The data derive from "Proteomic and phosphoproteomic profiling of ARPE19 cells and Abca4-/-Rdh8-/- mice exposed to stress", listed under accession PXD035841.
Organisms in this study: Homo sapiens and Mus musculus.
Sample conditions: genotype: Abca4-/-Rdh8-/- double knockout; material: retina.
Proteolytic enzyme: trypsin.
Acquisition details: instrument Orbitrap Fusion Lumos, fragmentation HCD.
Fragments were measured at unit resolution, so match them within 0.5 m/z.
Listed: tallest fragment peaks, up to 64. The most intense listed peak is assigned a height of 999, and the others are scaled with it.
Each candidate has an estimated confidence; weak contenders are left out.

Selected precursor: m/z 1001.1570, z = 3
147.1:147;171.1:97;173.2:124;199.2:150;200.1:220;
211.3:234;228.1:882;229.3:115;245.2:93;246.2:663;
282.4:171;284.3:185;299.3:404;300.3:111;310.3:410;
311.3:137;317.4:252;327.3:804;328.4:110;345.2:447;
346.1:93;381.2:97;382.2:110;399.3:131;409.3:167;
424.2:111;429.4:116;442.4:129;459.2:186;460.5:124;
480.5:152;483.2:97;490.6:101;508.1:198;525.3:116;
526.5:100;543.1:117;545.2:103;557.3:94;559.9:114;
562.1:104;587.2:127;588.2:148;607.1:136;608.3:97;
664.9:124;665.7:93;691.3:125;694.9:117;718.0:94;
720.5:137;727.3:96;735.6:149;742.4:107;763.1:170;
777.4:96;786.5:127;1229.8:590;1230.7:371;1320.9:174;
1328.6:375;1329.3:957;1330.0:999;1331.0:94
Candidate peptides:
#1 SGTVPTPLVVGLGAAC[+57.0215]ELAQQEMEYDHK as its M+1 isotope	0.90
Chemical formula: C129H206N34O44S2
Monoisotopic mass: 2999.4369 Da
Backbone bonds with an ion: 9 of 27
From protein: Cysteine desulfurase (Nfs1, Q9Z1J3)
Location: 295-322
Organism: Mus musculus
Stretches of unproven order: S1-T3, P7-A15, C16-M23, E24-Y25
Matched peaks:
147.1:147 = y1;171.1:97 = ?;173.2:124 = ?;199.2:150 = ?;200.1:220 = ?;
211.3:234 = ?;228.1:882 = b3-H2O;229.3:115 = ?;245.2:93 = ?;246.2:663 = b3;
282.4:171 = ?;284.3:185 = y2;299.3:404 = ?;300.3:111 = ?;310.3:410 = ?;
311.3:137 = ?;317.4:252 = ?;327.3:804 = b4-H2O;328.4:110 = ?;345.2:447 = b4;
346.1:93 = ?;381.2:97 = ?;382.2:110 = y3-NH3;399.3:131 = y3;409.3:167 = ?;
424.2:111 = b5-H2O;429.4:116 = ?;442.4:129 = b5;459.2:186 = ?;460.5:124 = ?;
480.5:152 = ?;483.2:97 = ?;490.6:101 = ?;508.1:198 = ?;525.3:116 = b6-H2O;
526.5:100 = ?;543.1:117 = ?;545.2:103 = ?;557.3:94 = ?;559.9:114 = ?;
562.1:104 = ?;587.2:127 = ?;588.2:148 = ?;607.1:136 = ?;608.3:97 = ?;
664.9:124 = ?;665.7:93 = ?;691.3:125 = y5;694.9:117 = ?;718.0:94 = ?;
720.5:137 = ?;727.3:96 = ?;735.6:149 = ?;742.4:107 = ?;763.1:170 = ?;
777.4:96 = ?;786.5:127 = ?;1229.8:590 = y22^2;1230.7:371 = ?;1320.9:174 = b15;
1328.6:375 = y24^2;1329.3:957 = ?;1330.0:999 = ?;1331.0:94 = ?